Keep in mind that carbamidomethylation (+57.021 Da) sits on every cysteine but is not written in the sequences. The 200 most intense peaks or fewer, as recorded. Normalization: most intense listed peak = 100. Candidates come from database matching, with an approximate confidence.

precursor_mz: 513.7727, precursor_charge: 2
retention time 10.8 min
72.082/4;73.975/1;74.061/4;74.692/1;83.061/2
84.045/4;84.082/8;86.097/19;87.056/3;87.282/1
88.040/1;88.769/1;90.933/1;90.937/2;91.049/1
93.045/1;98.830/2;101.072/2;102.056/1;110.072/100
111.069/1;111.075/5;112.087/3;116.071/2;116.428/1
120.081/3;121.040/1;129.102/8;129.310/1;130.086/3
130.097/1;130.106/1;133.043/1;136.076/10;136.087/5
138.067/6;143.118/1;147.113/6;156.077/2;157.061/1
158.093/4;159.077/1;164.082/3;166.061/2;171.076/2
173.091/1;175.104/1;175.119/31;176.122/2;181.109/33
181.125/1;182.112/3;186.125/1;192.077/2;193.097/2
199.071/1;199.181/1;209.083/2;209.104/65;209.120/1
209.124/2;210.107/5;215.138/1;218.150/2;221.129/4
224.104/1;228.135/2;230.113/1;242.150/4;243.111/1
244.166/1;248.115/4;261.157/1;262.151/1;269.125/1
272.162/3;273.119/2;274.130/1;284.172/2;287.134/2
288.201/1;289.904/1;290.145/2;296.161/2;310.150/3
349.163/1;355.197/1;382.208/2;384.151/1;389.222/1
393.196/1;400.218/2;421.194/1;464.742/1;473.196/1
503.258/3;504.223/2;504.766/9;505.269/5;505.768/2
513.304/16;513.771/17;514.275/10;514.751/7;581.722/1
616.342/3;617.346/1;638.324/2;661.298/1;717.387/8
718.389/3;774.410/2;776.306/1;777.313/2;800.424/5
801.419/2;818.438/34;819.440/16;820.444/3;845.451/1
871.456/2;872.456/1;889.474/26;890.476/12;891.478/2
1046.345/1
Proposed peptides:
#1 HATTINVDR | confident, 99%
Mods: none | Calculated mass: 1025.5254 Da | Backbone bonds with an ion: 8 of 8 | Precursor neutral mass: 1025.531 Da | Stretches of unproven order: none
Fragment annotation: 72.082 (immonium V); 74.061 (immonium T); 86.097 (immonium L/I); 87.056 (immonium N); 88.040 (immonium D); 110.072 (immonium H); 111.075 (immonium H isotope); 112.087 (immonium R-NH3); 158.093 (y1-NH3); 173.091 (int AT); 175.119 (y1); 176.122 (y1 isotope); 181.109 (a2); 182.112 (a2 isotope); 209.104 (b2); 210.107 (b2 isotope); 215.138 (int TI); 228.135 (int IN); 273.119 (y2-NH3); 290.145 (y2); 310.150 (b3); 503.258 (y4); 504.766 (p-H2O++); 505.269 (p-H2O++ isotope); 505.768 (p-H2O++ 2nd isotope); 513.771 (p++); 514.275 (p++ isotope); 616.342 (y5); 617.346 (y5 isotope); 638.324 (b6); 717.387 (y6); 718.389 (y6 isotope); 800.424 (y7-H2O); 818.438 (y7); 819.440 (y7 isotope); 820.444 (y7 2nd isotope); 871.456 (y8-H2O); 872.456 (y8-H2O isotope); 889.474 (y8); 890.476 (y8 isotope); 891.478 (y8 2nd isotope)

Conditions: enzyme=trypsin. Fragmented by HCD.